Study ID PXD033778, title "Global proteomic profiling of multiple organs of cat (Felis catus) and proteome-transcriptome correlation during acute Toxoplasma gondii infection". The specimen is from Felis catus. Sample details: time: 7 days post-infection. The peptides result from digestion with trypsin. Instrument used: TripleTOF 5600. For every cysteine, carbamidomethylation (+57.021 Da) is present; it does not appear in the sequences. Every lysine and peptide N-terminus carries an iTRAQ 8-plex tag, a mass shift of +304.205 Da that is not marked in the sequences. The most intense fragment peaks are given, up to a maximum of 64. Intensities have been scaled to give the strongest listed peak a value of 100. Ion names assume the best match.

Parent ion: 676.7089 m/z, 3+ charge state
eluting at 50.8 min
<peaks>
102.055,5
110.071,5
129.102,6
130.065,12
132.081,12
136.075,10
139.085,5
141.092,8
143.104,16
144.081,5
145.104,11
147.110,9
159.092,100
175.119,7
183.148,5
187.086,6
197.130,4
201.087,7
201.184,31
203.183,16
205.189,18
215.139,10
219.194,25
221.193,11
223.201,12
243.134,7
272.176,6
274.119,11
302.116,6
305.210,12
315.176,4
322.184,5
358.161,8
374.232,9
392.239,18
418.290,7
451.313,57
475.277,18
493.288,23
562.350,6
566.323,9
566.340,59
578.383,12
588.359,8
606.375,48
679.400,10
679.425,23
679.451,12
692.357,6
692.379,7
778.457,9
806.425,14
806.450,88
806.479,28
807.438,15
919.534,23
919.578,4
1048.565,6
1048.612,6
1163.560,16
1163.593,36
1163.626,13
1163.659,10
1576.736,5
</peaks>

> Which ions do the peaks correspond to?
y1 (451.31), y2 (566.34), y3 (679.43), b1 (392.24), b2 (493.29), b3 (606.38), b5 (806.45), b6 (919.53), b7 (1048.57), b8 (1163.59), b2-H2O (475.28), b3-H2O (588.36), a3 (578.38), a5 (778.46), int AE (201.09), int TL (215.14), int EI (243.13), int IED (358.16), E immonium (102.06), W immonium (159.09), intact tag (305.21)

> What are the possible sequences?
1. STLAEIEDWLDK (99%)